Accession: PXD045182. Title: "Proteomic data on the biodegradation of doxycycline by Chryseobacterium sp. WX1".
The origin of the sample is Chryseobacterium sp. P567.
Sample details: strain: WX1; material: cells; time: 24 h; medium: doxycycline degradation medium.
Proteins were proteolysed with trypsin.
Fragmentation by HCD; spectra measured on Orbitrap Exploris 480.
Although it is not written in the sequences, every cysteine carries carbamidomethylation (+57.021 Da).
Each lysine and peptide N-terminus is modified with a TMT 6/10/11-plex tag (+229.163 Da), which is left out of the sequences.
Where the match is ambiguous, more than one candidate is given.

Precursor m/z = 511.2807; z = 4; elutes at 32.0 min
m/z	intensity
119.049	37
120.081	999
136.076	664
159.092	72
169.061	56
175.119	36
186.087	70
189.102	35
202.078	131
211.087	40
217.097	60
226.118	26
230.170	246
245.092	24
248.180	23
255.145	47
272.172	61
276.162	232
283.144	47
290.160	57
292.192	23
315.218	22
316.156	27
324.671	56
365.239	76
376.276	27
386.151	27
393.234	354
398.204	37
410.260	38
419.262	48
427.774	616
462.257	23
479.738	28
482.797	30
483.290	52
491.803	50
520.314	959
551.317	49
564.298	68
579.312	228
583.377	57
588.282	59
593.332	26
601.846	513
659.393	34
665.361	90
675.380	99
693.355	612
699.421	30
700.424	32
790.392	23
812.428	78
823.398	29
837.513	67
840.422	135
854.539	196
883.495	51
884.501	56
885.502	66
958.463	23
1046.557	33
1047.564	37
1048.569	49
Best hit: YWNFYGQPQKPR, probability 99%
Formula: C92[13C]8H142N22[15N]2O22 | Theoretical neutral mass: 2041.0940 Da | Observed mass: 2041.094 Da
Explained peaks:
120.081: imm. F
136.076: imm. Y
159.092: imm. W
175.119: y1
186.087: int. GQ
226.118: int. QP
230.170: tag ion
255.145: y2-NH3
272.172: y2
315.218: y3 2+
365.239: a1
393.234: b1
419.262: y5-NH3 2+
427.774: y5 2+
483.290: y6-NH3 2+
491.803: y6 2+
520.314: y7 2+
551.317: a2
579.312: b2
583.377: int. PQK
593.332: y8-NH3 2+
601.846: y8 2+
665.361: a3
675.380: y9 2+
693.355: b3
812.428: a4
823.398: b4-NH3
837.513: y5-NH3
840.422: b4
854.539: y5